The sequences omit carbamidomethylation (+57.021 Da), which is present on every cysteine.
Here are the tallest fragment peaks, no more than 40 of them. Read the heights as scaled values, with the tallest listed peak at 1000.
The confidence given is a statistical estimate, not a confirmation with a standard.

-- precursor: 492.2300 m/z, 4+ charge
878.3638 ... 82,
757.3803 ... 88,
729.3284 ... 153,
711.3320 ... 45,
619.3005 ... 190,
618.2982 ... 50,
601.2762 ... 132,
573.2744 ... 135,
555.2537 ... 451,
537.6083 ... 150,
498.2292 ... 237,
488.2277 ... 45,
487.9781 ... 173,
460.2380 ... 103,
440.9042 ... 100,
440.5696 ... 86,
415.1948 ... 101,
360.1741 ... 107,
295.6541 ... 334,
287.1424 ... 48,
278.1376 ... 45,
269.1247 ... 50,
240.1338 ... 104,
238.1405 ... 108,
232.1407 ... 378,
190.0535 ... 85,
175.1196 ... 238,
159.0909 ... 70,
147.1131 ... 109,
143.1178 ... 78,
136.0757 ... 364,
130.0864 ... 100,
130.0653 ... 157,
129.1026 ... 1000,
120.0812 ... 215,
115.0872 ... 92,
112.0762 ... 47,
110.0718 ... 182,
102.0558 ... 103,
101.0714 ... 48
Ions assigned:
175.1196	y1
232.1407	y2
295.6541	y5^2
360.1741	y6^2
498.2292	y8^2
555.2537	y9^2
619.3005	y10^2
415.1948	b3
601.2762	b4
729.3284	b5
573.2744	y5-NH3
287.1424	y5-NH3^2
269.1247	b2-NH3
711.3320	b5-H2O
102.0558	a1
487.9781	precursor-NH3^4
101.0714	Q immonium
120.0812	F immonium
159.0909	W immonium
488.2277	precursor-NH3^4 M+1
Suggested sequence: EREWQKNFEESRDGR (90%)
Theoretical neutral mass: 1964.9089 Da
Error: -9.1 ppm
Intensity explained: 51%
Bond coverage: 9 of 14
From protein: DnaJ homolog subfamily C member 8 (DNAJC8, O75937)
Species: Homo sapiens

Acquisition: Sample origin: Homo sapiens. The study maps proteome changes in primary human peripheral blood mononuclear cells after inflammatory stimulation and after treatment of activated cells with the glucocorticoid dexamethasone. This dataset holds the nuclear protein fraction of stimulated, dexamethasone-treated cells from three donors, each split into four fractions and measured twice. Experimental condition: material: peripheral blood mononuclear cells; treatment: inflammatory stimulation plus dexamethasone; extract: nuclear proteins; method: Q Exactive LC-MS/MS. The sample was digested using trypsin. Tandem mass spectra were obtained by HCD.